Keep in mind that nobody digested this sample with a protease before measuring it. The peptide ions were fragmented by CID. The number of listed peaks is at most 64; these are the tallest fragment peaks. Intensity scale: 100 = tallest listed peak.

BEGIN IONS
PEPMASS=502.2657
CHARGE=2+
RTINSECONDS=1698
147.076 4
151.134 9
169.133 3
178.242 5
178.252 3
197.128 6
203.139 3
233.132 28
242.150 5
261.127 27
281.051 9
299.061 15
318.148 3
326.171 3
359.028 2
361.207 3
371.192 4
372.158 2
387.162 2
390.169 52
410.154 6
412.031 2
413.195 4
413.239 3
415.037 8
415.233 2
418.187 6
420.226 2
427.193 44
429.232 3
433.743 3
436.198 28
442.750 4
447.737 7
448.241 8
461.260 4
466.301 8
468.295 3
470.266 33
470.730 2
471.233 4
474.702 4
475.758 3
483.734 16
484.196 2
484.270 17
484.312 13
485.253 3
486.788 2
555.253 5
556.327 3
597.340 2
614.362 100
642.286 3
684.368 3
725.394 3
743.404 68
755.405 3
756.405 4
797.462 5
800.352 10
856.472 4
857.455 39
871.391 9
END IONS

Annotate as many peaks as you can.
147.076 y1; 361.207 y3; 614.362 y5; 743.404 y6; 261.127 b2; 390.169 b3; 857.455 b7; 429.232 b7++; 242.150 y2-H2O; 597.340 y5-NH3; 725.394 y6-H2O; 197.128 b2-CH4SO; 326.171 b3-CH4SO; 372.158 b3-H2O; 420.226 b7-H2O++; 233.132 a2; 470.266 parent-CH4SO++; 468.295 int PRTL

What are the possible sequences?
M(+15.99)IEPRTLQ
Posterior probability: 99%
Probable co-eluting peptide: DRDPASGTAL [z=2] - 203.139 y2; 387.162 b3; 448.241 y5; 555.253 b5; 642.286 b6; 800.352 b8; 871.391 b9